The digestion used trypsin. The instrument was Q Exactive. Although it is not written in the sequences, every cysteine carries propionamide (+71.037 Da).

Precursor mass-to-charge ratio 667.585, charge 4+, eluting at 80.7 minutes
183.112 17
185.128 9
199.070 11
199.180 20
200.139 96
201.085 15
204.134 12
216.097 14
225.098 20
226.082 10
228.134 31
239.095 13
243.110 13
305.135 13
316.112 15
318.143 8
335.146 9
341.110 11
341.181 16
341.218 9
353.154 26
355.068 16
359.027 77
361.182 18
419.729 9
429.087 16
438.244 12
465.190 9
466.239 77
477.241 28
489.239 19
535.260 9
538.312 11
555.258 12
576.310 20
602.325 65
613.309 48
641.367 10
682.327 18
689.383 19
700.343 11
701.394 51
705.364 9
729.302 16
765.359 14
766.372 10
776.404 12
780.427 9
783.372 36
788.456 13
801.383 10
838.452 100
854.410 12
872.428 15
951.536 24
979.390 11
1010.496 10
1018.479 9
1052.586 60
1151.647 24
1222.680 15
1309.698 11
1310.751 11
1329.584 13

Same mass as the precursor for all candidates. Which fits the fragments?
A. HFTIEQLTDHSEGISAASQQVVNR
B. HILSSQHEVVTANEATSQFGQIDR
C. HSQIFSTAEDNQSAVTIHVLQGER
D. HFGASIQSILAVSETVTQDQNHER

Candidate C: HSQIFSTAEDNQSAVTIHVLQGER. The counts of b and y ions that match are 0 for A, 0 for B, 19 for C and 2 for D.

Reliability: very high
What each peak is:
y3	361.182
y4	489.239
y5	602.325
y6	701.394
y7	838.452
y7²⁺	419.729
y8	951.536
y9	1052.586
y10	1151.647
y11	1222.680
y12	1309.698
y14²⁺	776.404
b2	225.098
b3	353.154
b4	466.239
b5	613.309
b6	700.343
b7	801.383
b8	872.428
b3-H2O	335.146
b6-H2O	682.327
b7-H2O	783.372
b8-H2O	854.410
a4	438.244
internal AE	201.085
internal SQ	216.097
internal NQ	243.110
internal AED	316.112
internal VLQ	341.218